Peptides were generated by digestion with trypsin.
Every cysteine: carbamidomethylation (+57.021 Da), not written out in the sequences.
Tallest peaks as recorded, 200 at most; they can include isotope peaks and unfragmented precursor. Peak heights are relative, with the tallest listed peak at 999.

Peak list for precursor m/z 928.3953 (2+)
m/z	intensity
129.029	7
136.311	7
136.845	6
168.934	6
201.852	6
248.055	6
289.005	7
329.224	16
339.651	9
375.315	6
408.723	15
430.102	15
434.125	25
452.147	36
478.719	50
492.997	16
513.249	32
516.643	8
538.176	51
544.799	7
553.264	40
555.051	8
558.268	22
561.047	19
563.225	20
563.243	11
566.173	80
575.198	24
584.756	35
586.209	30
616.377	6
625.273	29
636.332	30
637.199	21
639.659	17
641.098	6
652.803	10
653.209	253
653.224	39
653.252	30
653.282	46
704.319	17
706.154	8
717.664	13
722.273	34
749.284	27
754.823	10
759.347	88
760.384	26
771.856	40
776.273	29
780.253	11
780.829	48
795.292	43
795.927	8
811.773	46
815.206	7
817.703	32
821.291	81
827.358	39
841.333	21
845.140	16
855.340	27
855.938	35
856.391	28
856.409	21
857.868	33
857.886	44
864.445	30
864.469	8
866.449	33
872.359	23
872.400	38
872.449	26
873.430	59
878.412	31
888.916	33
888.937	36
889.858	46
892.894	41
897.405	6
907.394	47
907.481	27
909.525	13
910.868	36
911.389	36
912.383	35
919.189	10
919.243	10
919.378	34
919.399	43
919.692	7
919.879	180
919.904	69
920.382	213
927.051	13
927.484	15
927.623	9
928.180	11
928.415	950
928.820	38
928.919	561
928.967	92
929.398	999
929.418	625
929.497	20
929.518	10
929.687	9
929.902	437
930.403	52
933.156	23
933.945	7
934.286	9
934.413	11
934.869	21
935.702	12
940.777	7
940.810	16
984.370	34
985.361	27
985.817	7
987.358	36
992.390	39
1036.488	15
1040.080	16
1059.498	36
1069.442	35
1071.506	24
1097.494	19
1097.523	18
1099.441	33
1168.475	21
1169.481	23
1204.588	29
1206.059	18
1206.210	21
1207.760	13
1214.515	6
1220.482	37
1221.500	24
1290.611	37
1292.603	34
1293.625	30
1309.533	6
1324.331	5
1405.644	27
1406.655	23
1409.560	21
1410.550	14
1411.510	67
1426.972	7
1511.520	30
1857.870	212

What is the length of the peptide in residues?
The peptide is 15 residues long.

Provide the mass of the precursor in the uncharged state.
1854.776 Da, obtained as 2 × (m/z − 1.00728).

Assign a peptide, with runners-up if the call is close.
#1 AY[+79.9663]HNSPAYLAY[+79.9663]INAK (high)

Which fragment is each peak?
b3-H2O 434.125, a4 538.176, b4 566.173, b10^2 584.756, b5 653.209, y6 759.347, b7 821.291, b14^2 855.340, precursor-H2O^2 919.399, precursor-NH3^2 919.879, precursor-H2O^2+i 919.904, precursor-NH3^2+i 920.382, b8 984.370, b10 1168.475, b10+i 1169.481, y11 1290.611, b11 1411.510

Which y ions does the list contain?
y6 and y11.

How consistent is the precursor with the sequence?
The error is +0.9 ppm relative to the theoretical m/z of 928.3944.